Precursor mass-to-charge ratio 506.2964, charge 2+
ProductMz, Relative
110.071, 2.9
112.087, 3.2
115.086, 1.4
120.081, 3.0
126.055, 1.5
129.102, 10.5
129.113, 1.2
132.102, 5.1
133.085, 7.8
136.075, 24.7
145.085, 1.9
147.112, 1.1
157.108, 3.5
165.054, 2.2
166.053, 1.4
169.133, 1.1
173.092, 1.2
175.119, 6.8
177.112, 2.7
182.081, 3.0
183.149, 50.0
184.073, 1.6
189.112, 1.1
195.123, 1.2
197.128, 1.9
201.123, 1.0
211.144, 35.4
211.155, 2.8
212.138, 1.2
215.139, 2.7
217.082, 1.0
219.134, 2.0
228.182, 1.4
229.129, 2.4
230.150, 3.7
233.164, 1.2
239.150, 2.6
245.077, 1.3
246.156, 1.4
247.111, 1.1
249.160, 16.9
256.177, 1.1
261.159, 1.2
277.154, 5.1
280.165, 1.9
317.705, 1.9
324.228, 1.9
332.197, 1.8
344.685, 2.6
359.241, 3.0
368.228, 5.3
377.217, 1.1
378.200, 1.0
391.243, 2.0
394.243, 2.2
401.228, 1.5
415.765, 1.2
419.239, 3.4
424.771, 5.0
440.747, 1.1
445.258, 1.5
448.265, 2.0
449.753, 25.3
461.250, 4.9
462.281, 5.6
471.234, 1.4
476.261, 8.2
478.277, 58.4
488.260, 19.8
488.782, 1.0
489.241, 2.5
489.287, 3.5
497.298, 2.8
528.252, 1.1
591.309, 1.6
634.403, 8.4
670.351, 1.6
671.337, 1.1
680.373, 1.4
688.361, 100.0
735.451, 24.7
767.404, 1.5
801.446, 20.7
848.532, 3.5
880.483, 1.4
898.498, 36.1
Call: IPIPRSESL (99%)
PTMs: none
Elemental formula: C45H78N12O14
Monoisotopic mass: 1010.5760 Da
Backbone bonds with an ion: 6 of 8
Organism: Homo sapiens
Fragment assignments:
m/z 688.361: y6
m/z 183.149: a2
m/z 898.498: y8
m/z 211.144: b2
m/z 449.753: y8++
m/z 801.446: y7
m/z 132.102: y1
m/z 112.087: Imm-R-NH3
m/z 344.685: y6++
m/z 219.134: y2
m/z 324.228: b3
m/z 670.351: y6-H2O
m/z 591.309: y5
m/z 401.228: y7++
m/z 880.483: b8
m/z 680.373: internal-PIPRSE
m/z 129.113: Imm-R
m/z 440.747: b8++
m/z 671.337: y6-NH3
m/z 217.082: internal-SE
m/z 201.123: y2-H2O

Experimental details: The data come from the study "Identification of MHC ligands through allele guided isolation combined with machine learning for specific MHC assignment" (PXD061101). Source species: Homo sapiens. Sample conditions: strain: LP-1; material: cell line MHC class I immunopeptides; extract: 50% acetonitrile C18 elution. The peptides were not produced by a protease digestion step. Instrument = Q Exactive; fragmentation = HCD.